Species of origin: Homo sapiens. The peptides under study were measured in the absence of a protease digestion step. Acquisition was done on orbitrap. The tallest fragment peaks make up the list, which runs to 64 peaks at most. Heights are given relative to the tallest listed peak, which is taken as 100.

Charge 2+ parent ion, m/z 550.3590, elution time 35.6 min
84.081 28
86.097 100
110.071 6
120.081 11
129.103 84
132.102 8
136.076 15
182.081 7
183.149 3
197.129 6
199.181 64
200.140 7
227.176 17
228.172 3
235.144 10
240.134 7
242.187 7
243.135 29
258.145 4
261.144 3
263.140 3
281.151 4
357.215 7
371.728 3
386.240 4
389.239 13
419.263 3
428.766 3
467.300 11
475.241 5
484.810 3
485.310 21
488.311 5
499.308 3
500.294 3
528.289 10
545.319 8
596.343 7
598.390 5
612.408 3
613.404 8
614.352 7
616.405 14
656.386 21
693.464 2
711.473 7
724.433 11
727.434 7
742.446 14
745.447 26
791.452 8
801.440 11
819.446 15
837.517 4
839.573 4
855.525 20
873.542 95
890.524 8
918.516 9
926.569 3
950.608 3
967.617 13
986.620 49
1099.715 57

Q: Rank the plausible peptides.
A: ILKEKVKEL
ID confidence: 0.99

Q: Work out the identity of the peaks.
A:
y1: 132.102
y2: 261.144
y3: 389.239
y4: 488.311
y5: 616.405
y6: 745.447
y7: 873.542
y8: 986.620
b2: 227.176
b5: 612.408
b6: 711.473
b7: 839.573
b8 2+: 484.810
y2-H2O: 243.135
y5-H2O: 598.390
y6-H2O: 727.434
y7-H2O: 855.525
b6-H2O: 693.464
b8-H2O: 950.608
a2: 199.181
p: 1099.715
int. KV: 228.172
int. KE-H2O: 240.134
int. LK: 242.187
int. KE: 258.145
int. EKV: 357.215
int. KEK: 386.240
int. KEKV: 485.310
Imm-K-NH3: 84.081
Imm-L/I: 86.097

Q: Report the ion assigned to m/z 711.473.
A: The peak at m/z 711.473 belongs to b6, i.e. the first 6 residues (ILKEKV), charge 1+.

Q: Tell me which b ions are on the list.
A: b2, b5, b6, b7 and b8.

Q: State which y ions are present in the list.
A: y1, y2, y3, y4, y5, y6, y7 and y8.

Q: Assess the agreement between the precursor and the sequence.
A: Error in ppm: +2.0 (calculated m/z 550.3579).